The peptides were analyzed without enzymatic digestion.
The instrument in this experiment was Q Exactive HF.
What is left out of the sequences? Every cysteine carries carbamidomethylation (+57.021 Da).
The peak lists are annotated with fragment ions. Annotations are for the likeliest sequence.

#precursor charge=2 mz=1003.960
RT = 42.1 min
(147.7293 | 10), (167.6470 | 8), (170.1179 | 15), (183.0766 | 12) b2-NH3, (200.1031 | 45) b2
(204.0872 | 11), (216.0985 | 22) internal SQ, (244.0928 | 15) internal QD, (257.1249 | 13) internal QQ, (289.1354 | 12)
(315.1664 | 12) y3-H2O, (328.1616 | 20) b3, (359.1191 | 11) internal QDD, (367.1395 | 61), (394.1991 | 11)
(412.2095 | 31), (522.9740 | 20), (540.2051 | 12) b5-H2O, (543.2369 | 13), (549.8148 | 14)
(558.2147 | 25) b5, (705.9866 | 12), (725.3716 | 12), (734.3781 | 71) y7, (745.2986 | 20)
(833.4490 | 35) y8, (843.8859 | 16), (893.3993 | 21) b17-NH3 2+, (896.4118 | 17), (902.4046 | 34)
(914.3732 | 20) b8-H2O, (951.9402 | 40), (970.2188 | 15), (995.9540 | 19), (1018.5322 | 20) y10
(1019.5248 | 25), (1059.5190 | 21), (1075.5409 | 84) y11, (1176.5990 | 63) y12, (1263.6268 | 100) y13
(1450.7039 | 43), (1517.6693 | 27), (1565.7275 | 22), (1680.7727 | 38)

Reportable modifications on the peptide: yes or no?
No, none to report.

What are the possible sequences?
- AQQDDWSTGGQVSRASQVS - 99%

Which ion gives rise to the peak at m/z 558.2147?
The peak at m/z 558.2147 comes from b5, that is, the first 5 residues (AQQDD), charge 1+.

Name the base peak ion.
m/z 1263.6268 is y13: the last 13 residues (STGGQVSRASQVS), charge 1+.